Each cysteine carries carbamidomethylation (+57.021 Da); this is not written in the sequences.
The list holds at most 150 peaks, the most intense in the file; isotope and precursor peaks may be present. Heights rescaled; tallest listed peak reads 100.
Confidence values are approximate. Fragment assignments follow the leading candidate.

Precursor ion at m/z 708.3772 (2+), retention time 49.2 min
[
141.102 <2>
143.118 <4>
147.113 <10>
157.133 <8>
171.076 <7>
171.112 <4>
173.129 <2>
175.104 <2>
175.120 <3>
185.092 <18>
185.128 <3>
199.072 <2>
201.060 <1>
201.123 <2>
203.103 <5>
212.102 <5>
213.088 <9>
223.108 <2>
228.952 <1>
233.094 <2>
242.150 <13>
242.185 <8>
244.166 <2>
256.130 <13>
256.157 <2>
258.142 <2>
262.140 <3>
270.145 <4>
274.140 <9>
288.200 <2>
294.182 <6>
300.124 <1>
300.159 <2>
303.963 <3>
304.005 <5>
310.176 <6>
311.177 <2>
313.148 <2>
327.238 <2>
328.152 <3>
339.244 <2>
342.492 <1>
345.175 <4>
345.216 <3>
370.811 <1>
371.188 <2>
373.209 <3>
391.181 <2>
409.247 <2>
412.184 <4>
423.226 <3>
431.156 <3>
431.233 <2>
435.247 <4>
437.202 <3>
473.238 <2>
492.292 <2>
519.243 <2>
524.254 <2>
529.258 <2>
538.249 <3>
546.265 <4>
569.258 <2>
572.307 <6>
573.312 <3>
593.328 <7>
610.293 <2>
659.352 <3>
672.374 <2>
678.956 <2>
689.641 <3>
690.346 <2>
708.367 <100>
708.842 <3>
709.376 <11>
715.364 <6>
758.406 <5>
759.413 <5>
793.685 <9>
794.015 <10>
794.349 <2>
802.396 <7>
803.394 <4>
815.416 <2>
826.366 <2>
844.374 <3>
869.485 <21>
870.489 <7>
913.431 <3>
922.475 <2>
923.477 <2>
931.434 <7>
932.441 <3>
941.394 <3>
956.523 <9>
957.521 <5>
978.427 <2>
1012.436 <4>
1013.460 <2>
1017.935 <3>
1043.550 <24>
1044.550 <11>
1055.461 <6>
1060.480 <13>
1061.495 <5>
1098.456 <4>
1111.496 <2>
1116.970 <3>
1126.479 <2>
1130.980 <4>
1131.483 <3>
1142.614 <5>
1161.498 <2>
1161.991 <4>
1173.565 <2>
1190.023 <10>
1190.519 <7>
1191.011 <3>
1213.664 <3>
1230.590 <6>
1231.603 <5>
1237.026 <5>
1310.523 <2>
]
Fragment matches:
a2	175.104
y1	175.120
b2-18	185.092
b2	203.103
b3-18	256.130
b3	274.140
AVSS internal	345.175
a4	345.216
b4	373.209
y3	431.233
y7(2+)	435.247
b6-18	529.258
y4	546.265
y5	659.352
y7	869.485
y7 isotope	870.489
y8	956.523
y8 isotope	957.521
y9	1043.550
y9 isotope	1044.550
y10	1142.614
y11	1213.664
Proposed peptide: TTAVSSPLLDQQR
Conf.: 0.99
Elemental formula: C59H102N18O22
Calculated monoisotopic mass: 1414.7416 Da
Precursor error: -1.2 ppm
Bonds covered: 9 of 12
From protein: Zinc finger CCCH-type containing 13 (ZC3H13, A0AAA9TT40)
Protein positions: 238-250
Residues whose order the peaks leave open: P7-L8
Probable co-eluting peptide: ALGLEESPVQEDK [z=2] - y1 147.113, b2 185.128, b3 242.150, y2 262.140, y3 391.181, y4 519.243, y6 715.364, y7 802.396, y8 931.434, y9 1060.480, y10 1173.565, y11 1230.590

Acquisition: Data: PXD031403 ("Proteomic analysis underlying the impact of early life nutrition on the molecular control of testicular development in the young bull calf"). The sample was taken from Bos taurus. Experimental condition: material: testes parenchyma. Proteolytic enzyme: trypsin. Mass spectrometer: Q Exactive. Fragmentation method: HCD.